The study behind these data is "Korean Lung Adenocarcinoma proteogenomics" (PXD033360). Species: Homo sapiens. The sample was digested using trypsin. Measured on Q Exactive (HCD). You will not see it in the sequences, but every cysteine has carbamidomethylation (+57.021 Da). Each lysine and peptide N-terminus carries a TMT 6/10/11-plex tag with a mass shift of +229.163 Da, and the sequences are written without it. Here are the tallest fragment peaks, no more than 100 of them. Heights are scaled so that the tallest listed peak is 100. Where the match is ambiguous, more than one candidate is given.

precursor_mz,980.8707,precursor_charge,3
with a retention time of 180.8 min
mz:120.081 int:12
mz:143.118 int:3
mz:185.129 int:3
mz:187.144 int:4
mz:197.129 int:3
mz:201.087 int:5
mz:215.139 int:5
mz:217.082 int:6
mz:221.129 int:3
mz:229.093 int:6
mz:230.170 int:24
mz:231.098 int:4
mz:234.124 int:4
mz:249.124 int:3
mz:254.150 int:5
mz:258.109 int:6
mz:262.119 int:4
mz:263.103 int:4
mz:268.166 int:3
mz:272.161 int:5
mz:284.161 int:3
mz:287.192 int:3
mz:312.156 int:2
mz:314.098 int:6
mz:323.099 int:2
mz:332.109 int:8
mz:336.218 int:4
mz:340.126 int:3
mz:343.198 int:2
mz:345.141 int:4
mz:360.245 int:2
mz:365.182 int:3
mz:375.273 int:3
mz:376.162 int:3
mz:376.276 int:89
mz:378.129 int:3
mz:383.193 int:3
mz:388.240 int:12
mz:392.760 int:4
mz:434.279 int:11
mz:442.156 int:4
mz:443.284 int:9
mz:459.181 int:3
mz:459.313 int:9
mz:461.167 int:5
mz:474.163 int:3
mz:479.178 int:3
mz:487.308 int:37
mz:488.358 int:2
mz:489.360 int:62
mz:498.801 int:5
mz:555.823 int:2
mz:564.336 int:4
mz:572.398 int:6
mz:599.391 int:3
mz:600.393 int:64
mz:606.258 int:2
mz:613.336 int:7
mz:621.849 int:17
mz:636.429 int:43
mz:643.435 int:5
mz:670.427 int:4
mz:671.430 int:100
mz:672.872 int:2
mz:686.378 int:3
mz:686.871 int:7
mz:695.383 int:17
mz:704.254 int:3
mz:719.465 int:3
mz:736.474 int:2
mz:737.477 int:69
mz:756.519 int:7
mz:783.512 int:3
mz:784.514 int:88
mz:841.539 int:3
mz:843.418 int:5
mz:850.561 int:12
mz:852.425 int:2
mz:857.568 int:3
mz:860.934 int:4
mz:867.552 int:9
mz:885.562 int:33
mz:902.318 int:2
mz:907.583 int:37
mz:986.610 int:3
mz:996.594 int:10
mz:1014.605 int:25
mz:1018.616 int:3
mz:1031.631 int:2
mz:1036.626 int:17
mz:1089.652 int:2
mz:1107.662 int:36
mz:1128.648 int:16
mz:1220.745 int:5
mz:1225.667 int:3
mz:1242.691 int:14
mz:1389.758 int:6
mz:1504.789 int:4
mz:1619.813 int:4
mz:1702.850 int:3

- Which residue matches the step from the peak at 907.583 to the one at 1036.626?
  A gap of 129.043 fits glutamate (E), residue mass 129.043.

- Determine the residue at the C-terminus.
  Lysine, K.

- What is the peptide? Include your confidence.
  GTVLALTENNFDDTIAEGITFIK (99%)

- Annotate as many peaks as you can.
  120.08 is imm. F, 185.13 is int. LA, 187.14 is int. LT-CO, 197.13 is int. LT-H2O, 201.09 is int. AE, 215.14 is int. LT, 217.08 is int. DT, 221.13 is int. TF-CO, 229.09 is int. NN, 230.17 is intact tag, 231.10 is int. TE, 234.12 is int. NF-CO, 249.12 is int. TF, 254.15 is int. GIT-H2O, 258.11 is int. AEG, 262.12 is int. NF, 263.10 is int. FD, 272.16 is int. GIT, 287.19 is b1, 314.10 is int. DDT-H2O, 332.11 is int. DDT, 345.14 is int. TEN, 360.25 is a2, 376.16 is int. NNF, 376.28 is y1, 378.13 is int. FDD, 388.24 is b2, 459.18 is int. TENN, 459.31 is a3, 479.18 is int. FDDT, 487.31 is b3, 489.36 is y2, 572.40 is a4, 600.39 is b4, 636.43 is y3, 643.44 is a5, 671.43 is b5, 719.47 is y4-H2O, 737.48 is y4, 756.52 is a6, 784.51 is b6, 850.56 is y5, 857.57 is a7, 867.55 is b7-H2O, 885.56 is b7, 907.58 is y6, 986.61 is a8, 996.59 is b8-H2O, 1014.61 is b8, 1018.62 is y7-H2O, 1036.63 is y7, 1089.65 is y8-H2O, 1107.66 is y8, 1128.65 is b9, 1220.75 is y9, 1225.67 is b10-NH3, 1242.69 is b10, 1389.76 is b11, 1504.79 is b12, 1619.81 is b13, 1702.85 is b14-H2O

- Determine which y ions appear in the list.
  y1, y2, y3, y4, y5, y6, y7, y8 and y9.

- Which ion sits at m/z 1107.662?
  m/z 1107.662 is y8: the last 8 residues (AEGITFIK), charge 1+.

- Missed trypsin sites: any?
  No site was missed.